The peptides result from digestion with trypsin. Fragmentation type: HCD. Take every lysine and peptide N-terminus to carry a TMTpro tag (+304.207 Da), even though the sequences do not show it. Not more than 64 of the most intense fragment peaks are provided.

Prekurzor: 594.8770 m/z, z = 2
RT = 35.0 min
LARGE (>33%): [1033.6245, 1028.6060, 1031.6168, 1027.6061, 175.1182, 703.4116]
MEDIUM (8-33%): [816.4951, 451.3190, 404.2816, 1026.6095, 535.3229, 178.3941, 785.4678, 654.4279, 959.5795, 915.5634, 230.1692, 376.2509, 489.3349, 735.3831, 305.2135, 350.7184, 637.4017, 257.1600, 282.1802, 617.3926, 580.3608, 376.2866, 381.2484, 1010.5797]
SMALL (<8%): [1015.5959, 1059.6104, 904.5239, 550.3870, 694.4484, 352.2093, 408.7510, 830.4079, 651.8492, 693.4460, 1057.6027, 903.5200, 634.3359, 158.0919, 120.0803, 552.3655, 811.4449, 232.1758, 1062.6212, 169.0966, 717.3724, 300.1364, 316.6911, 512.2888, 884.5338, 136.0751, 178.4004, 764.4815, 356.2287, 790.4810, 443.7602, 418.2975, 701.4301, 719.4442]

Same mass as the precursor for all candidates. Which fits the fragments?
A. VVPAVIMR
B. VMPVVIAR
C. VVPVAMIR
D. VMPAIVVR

VMPAIVVR, option D. How many b and y ions does each candidate match? 3 for A, 5 for B, 3 for C and 8 for D.

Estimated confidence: high
Fragment ions: 158.0919 [y1-NH3] | 175.1182 [y1] | 257.1600 [y2-NH3] | 282.1802 [int PAI] | 300.1364 [int MPA] | 305.2135 [whole tag] | 356.2287 [y3-NH3] | 376.2866 [a1] | 381.2484 [int PAIV] | 404.2816 [b1] | 535.3229 [b2] | 637.4017 [y6-NH3] | 654.4279 [y6] | 703.4116 [b4] | 785.4678 [y7] | 816.4951 [b5] | 915.5634 [b6]